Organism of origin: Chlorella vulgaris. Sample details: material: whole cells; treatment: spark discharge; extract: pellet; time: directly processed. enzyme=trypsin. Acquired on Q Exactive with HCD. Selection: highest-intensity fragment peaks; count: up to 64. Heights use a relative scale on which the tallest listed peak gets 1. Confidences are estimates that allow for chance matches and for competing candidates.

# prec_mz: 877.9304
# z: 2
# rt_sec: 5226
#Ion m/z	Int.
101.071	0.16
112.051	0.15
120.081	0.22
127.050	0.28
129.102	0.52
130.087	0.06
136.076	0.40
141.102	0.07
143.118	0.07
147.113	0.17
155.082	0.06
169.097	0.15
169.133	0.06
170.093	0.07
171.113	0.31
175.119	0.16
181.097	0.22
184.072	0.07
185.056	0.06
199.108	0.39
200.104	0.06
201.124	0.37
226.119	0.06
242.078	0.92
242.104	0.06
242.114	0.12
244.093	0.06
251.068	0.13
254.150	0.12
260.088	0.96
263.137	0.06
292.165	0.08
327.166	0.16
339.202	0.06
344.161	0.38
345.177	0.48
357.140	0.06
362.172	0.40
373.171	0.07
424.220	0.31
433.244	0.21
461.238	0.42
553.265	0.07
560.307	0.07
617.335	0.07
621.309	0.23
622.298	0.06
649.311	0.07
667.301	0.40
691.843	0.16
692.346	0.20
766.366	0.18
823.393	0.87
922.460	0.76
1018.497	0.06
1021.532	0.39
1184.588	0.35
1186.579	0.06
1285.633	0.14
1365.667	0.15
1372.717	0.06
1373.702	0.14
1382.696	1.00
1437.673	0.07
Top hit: GSDIPTYVVGVNEGGYK
Confidence in the match: very strong, 99%
Formula: C78H119N19O27
Calculated mass: 1753.8523 Da
Precursor error: -3.4 ppm
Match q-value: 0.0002
Species: Chlorella vulgaris
Neutral mass: 1753.846 Da
Marked peaks: 127.050 (b2-H2O); 129.102 (y1-H2O); 130.087 (y1-NH3); 136.076 (imm Y); 147.113 (y1); 171.113 (PT-CO internal); 181.097 (PT-H2O internal); 199.108 (PT internal); 242.078 (b3-H2O); 244.093 (NE internal); 260.088 (b3); 263.137 (YV internal); 292.165 (y2-H2O); 344.161 (PTY-H2O internal); 345.177 (a4); 362.172 (PTY internal); 373.171 (b4); 424.220 (y4); 461.238 (PTYV internal); 553.265 (y5); 560.307 (PTYVV internal); 667.301 (y6); 691.843 (y13++); 692.346 (y13++ 13C); 766.366 (y7); 823.393 (y8); 922.460 (y9); 1021.532 (y10); 1184.588 (y11); 1285.633 (y12); 1365.667 (y13-NH3); 1382.696 (y13)